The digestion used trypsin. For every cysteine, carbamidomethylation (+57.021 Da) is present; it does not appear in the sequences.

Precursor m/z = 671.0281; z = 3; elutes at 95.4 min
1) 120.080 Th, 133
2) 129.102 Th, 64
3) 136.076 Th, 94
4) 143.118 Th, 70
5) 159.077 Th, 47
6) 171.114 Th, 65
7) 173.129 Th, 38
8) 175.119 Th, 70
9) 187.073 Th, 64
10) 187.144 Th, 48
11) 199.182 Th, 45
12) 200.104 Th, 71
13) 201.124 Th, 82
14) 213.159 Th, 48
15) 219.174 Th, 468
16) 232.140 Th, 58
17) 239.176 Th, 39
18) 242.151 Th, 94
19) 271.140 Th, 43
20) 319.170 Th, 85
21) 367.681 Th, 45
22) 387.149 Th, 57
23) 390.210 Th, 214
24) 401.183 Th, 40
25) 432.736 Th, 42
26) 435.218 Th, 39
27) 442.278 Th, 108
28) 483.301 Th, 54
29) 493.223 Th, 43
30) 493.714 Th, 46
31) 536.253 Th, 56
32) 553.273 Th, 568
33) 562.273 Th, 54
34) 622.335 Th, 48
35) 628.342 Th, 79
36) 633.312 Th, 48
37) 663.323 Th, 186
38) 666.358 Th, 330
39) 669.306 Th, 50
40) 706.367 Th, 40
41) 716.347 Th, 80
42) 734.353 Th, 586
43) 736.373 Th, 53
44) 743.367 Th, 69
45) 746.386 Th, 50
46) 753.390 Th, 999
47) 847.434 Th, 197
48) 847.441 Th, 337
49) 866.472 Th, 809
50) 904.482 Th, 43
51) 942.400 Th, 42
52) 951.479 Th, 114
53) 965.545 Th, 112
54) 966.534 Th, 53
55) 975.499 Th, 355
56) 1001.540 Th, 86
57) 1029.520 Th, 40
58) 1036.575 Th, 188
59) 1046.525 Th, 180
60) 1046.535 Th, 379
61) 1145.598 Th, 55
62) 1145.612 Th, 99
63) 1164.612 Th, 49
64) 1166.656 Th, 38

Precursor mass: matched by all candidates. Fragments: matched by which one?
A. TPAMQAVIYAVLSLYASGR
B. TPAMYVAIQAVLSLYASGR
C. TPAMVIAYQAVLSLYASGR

B
Matched ions (b and y): 14 for A, 17 for B and 15 for C.

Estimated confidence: 99%
Marked peaks:
- y7, 753.39
- y8, 866.47
- b7, 734.35
- y5, 553.27
- b10, 1046.54
- b9, 975.50
- b8, 847.44
- y6, 666.36
- y4, 390.21
- y10, 1036.58
- b6, 663.32
- y9, 965.55
- a3, 242.15
- Y immonium, 136.08
- y3, 319.17
- internal LS, 201.12
- b7-H2O, 716.35
- internal QA, 200.10
- y1, 175.12
- a2, 171.11
- y2, 232.14
- y5-NH3, 536.25
- b11, 1145.60
- internal PAMYV, 562.27
- y7-NH3, 736.37
- internal VL, 213.16
- internal PAMYVA, 633.31
- internal AS, 159.08
- b4, 401.18
- b10-NH3, 1029.52
- internal LS-CO, 173.13